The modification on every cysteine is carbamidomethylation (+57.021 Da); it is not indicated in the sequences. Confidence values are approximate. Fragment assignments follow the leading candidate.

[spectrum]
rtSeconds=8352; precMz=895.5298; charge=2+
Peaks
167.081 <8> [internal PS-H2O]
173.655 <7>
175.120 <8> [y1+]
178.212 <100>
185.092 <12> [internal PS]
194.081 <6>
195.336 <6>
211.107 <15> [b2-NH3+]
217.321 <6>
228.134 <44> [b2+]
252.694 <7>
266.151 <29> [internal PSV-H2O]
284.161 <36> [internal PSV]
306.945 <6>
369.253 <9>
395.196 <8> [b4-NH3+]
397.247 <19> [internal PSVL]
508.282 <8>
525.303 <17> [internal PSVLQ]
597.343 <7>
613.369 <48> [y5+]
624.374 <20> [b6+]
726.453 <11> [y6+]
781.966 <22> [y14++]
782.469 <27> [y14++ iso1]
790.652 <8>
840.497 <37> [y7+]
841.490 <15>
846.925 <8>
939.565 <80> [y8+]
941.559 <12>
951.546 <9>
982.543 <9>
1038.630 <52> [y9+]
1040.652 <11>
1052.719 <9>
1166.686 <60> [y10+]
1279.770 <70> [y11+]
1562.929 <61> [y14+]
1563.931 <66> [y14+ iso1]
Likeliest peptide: VQPSVLQVVNLPIVER, 50% or VQPSVLQVVNLPLVER, 50%
Mass alone cannot separate the I and L versions.
Neutral mass: 1789.045 Da

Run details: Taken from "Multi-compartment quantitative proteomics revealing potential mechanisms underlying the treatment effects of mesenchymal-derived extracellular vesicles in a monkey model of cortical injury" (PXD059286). Source species: Macaca mulatta. Cleaved with trypsin. Precursors were fragmented using HCD; instrument: Orbitrap Fusion Lumos.